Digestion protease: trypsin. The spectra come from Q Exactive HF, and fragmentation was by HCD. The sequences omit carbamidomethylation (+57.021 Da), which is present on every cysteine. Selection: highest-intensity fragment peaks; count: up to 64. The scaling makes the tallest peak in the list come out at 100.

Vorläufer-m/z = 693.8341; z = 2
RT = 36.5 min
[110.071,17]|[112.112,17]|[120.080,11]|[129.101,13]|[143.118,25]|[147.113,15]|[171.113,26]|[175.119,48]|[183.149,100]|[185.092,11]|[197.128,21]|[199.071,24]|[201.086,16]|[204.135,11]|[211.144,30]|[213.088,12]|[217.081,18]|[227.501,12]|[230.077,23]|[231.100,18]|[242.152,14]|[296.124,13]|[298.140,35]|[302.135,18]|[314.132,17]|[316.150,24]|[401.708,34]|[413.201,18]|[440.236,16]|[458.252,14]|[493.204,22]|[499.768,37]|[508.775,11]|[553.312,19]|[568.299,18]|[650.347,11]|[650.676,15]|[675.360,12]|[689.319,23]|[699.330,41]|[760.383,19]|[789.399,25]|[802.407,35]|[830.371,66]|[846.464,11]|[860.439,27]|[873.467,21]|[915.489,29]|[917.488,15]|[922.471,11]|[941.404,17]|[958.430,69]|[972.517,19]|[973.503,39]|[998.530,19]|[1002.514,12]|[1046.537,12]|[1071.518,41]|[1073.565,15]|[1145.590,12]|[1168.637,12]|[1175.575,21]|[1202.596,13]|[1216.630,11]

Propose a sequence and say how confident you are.
#1 ESVLQMMQAGHR (99%)

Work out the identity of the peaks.
110.071 imm. H
175.119 y1
199.071 b2-H2O
217.081 b2
298.140 b3-H2O
316.150 b3
440.236 y4
568.299 y5
699.330 y6
830.371 y7
941.404 y8-NH3
958.430 y8
1071.518 y9

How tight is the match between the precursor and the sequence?
Calculated m/z 693.8345 implies an error of -0.5 ppm.

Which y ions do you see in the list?
y1, y4, y5, y6, y7, y8 and y9.

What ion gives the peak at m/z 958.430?
What appears at m/z 958.430 is y8, namely the last 8 residues (QMMQAGHR), charge 1+.